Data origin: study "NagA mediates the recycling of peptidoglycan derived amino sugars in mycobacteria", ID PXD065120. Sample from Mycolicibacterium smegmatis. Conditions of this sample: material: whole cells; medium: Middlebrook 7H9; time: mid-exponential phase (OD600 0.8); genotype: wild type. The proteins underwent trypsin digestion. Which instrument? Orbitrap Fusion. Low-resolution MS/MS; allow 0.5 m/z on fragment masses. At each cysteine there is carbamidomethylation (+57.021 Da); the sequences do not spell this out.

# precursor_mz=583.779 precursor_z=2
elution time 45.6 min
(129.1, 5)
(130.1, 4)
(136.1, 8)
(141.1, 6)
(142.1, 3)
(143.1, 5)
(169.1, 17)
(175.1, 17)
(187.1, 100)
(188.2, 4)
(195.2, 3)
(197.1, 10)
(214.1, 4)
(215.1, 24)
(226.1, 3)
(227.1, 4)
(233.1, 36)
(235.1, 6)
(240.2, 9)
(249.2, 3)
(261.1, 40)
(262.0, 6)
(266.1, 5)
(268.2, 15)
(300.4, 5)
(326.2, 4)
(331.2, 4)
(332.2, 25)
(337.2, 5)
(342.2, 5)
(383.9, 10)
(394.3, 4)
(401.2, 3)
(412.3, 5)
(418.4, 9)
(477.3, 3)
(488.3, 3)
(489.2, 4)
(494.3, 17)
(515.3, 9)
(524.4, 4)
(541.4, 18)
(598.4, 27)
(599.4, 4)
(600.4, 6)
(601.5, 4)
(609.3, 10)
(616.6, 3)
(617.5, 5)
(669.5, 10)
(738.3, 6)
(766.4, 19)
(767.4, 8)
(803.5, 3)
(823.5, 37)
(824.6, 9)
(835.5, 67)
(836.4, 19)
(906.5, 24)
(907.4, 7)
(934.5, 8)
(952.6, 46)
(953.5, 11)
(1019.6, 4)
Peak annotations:
175.1,y1 +R
494.3,y4 +FTA
609.3,y5 +D
738.3,y6 +E
835.5,y7 +P
418.4,y7++
906.5,y8 +A
1019.6,y9 +L
261.1,b2 +M(ox)L
332.2,b3 +A
477.3,y4-NH3
233.1,a2
401.2,a4
836.4,y7 13C
907.4,y8 13C
First choice: M(ox)LAPEDFTAR
ID confidence: 99%
Modified residues: oxidation on M1; Formula: C50H79N13O17S; Theoretical neutral mass: 1165.5438 Da; Share of listed intensity explained: 35%; Bonds covered: 7 of 9; Source protein: Glutamate--tRNA ligase (gltX, A0QUY7); Location: 333-342; Species: Mycolicibacterium smegmatis; Precursor neutral mass: 1165.543 Da; Order not fixed by the main ion series: F7-A9